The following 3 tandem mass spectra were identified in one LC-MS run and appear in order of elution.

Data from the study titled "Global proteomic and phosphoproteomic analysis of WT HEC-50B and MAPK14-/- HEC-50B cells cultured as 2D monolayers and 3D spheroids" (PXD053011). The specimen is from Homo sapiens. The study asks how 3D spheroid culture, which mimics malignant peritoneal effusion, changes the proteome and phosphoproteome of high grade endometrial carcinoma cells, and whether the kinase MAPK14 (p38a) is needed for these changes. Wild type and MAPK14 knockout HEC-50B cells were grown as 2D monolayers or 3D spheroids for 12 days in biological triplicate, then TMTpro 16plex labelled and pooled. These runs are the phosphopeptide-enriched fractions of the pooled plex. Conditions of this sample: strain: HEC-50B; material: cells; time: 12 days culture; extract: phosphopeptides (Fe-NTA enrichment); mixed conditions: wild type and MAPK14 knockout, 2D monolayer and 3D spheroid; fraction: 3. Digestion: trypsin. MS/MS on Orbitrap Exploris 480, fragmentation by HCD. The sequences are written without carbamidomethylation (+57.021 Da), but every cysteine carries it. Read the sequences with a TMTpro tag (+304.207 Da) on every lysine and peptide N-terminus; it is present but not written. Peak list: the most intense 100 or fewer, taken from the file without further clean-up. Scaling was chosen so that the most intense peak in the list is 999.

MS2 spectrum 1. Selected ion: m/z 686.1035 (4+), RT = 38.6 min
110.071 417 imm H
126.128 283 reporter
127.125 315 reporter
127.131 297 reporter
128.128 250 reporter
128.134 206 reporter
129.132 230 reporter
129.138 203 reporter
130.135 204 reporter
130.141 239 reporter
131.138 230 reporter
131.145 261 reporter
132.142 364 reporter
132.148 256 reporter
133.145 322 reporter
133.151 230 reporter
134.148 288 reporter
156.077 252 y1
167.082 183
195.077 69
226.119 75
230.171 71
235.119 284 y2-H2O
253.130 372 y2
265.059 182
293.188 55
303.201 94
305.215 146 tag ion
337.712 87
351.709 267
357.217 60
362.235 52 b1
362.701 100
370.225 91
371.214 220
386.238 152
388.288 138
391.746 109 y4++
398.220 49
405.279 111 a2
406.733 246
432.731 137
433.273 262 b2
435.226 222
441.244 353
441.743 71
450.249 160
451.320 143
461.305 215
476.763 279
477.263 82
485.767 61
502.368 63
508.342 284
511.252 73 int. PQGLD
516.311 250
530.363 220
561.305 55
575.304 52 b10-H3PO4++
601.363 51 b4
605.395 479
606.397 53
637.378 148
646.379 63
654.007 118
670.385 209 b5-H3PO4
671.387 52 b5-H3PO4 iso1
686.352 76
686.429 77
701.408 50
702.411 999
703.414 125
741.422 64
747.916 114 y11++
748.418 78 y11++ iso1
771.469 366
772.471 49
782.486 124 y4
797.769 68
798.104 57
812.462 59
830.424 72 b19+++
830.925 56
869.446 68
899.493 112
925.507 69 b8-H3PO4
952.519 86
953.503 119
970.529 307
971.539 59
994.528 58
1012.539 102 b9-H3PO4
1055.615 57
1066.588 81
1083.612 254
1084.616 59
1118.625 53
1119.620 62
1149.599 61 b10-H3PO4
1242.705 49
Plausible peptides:
1) GAPAS[Phospho]PSASHPQGLDTTPKPH (prob. 90%)
2) GAPASPS[Phospho]ASHPQGLDTTPKPH (prob. 10%)
Cleavages seen: 7 of 20 | Protein: Rho GTPase-activating protein 4 (ARHGAP4, P98171) | Organism: Homo sapiens | Peptide ends: one end was not made by the enzyme | Stretches of unproven order: P3-A4, S5-H10, P11-T17, P18-K19

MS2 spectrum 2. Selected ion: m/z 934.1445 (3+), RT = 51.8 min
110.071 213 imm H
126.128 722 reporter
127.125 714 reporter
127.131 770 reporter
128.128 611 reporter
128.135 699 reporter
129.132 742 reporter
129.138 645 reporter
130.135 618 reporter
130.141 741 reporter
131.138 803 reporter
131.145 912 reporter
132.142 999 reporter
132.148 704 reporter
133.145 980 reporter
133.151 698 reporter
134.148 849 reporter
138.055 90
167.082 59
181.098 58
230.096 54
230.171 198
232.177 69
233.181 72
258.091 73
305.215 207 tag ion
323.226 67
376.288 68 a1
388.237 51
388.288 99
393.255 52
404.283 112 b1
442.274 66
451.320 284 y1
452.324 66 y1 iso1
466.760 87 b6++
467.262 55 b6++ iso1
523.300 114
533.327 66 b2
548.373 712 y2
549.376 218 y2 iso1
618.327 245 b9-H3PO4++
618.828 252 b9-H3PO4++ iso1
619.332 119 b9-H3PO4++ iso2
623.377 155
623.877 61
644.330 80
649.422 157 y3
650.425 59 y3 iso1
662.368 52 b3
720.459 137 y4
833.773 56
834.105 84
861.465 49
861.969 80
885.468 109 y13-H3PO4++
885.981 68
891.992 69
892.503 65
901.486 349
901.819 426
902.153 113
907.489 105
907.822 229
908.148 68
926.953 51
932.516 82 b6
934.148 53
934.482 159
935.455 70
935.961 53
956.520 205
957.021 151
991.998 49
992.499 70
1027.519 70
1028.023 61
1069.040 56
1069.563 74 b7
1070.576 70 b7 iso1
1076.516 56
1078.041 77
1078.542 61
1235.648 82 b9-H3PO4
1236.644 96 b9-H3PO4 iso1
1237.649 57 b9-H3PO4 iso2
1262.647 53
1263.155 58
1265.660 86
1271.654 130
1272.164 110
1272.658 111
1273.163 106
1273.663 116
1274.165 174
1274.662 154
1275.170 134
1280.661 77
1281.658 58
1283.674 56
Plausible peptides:
1) VEEGGRHPS[Phospho]PCQFTIATPK with an M+1 precursor (prob. 99%)
Cleavages seen: 9 of 18 | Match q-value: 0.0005 | Protein: Histone-lysine N-methyltransferase 2D (KMT2D, O14686) | Organism: Homo sapiens | Stretches of unproven order: G4-R6, P8-I15

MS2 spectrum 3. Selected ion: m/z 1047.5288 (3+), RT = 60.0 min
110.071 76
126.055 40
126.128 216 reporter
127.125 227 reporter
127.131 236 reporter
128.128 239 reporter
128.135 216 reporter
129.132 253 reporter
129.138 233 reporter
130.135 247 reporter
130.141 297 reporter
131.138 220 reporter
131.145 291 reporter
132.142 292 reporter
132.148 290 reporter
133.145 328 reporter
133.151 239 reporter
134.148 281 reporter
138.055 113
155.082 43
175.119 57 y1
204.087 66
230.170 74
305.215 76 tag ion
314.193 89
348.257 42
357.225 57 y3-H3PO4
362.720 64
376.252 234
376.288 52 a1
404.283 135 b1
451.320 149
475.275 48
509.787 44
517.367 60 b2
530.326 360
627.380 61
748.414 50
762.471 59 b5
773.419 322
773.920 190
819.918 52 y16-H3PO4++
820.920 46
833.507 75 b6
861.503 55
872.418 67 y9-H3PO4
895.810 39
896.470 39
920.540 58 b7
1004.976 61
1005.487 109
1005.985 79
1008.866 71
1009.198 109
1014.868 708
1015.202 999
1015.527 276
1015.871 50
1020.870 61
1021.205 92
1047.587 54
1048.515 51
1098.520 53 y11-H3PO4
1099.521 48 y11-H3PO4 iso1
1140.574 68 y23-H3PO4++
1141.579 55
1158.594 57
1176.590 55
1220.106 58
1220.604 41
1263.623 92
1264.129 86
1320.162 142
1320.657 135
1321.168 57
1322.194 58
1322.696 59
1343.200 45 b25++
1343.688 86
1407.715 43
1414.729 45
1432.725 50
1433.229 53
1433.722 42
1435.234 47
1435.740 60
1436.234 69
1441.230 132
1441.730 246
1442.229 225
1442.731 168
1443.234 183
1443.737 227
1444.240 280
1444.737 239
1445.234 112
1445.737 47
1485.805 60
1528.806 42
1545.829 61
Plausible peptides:
1) VLSSAASLPGSELPSSRPEGSQGGELS[Phospho]R with an M+1 precursor (prob. 90%)
2) VLSSAASLPGSELPSSRPEGS[Phospho]QGGELSR with an M+1 precursor (prob. 10%)
Cleavages seen: 7 of 27 | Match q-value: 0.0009 | Protein: Protein transport protein Sec16A (SEC16A, O15027) | Organism: Homo sapiens | Stretches of unproven order: S3-A5, L8-E25, L26-S27